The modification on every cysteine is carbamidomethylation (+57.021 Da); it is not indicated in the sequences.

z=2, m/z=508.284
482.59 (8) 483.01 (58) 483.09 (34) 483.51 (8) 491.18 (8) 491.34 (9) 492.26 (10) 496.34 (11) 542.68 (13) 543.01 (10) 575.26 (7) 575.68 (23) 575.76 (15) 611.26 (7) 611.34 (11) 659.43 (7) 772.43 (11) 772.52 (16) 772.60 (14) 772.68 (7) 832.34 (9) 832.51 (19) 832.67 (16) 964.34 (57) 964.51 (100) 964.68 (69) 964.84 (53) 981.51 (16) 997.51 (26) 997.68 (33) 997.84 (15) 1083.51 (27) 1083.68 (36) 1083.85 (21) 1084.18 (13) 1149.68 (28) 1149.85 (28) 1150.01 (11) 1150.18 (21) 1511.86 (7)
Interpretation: AMLGTGQLPK, 0.45
Peak labels:
772.52,b8
542.68,y5
659.43,b7

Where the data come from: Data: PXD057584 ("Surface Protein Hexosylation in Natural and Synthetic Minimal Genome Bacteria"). The study's record names Mycoplasmoides genitalium G37 and Mycoplasma mycoides subsp. capri str. GM12. enzyme=trypsin. Recorded on LTQ Orbitrap Velos Pro. Low-resolution MS/MS; allow 0.5 m/z on fragment masses.